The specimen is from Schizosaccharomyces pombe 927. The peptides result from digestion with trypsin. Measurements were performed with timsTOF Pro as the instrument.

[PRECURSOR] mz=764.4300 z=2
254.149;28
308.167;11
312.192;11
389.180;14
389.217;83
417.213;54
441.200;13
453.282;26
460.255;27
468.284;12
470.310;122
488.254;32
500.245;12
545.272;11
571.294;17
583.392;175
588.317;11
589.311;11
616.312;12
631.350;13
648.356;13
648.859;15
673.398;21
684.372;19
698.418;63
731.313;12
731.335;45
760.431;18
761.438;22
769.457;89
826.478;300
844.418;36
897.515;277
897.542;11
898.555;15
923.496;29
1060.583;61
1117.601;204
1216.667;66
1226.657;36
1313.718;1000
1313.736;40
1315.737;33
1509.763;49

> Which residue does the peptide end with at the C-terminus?
Arginine, written R.

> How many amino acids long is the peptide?
15 amino acid residues.

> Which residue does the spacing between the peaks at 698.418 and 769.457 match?
Gap of 71.039 observed, consistent with residue mass 71.037 for alanine (A).

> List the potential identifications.
  TIPVGYAGADIPVVR | 0.99

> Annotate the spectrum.
470.31 [y4], 583.39 [y5 +I], 698.42 [y6 +D], 769.46 [y7 +A], 826.48 [y8 +G], 897.52 [y9 +A], 1060.58 [y10 +Y], 1117.60 [y11 +G], 1216.67 [y12 +V], 1313.72 [y13 +P], 312.19 [b3 +TIP], 468.28 [b5 +VG], 631.35 [b6 +Y], 453.28 [y4-NH3], 648.36 [y13-H2O++], 684.37 [b7-H2O], 254.15 [internal PVG], 417.21 [internal PVGY], 488.25 [internal PVGYA], 545.27 [internal PVGYAG], 648.86 [y13-H2O++ 13C]

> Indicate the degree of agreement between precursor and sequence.
m/z (calc) = 764.4301; error = -0.2 ppm.

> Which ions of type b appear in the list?
b3, b5 and b6.

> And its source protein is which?
1,3-beta-glucanosyltransferase gas2 (gas2, Q9USU5), residues 188 to 202.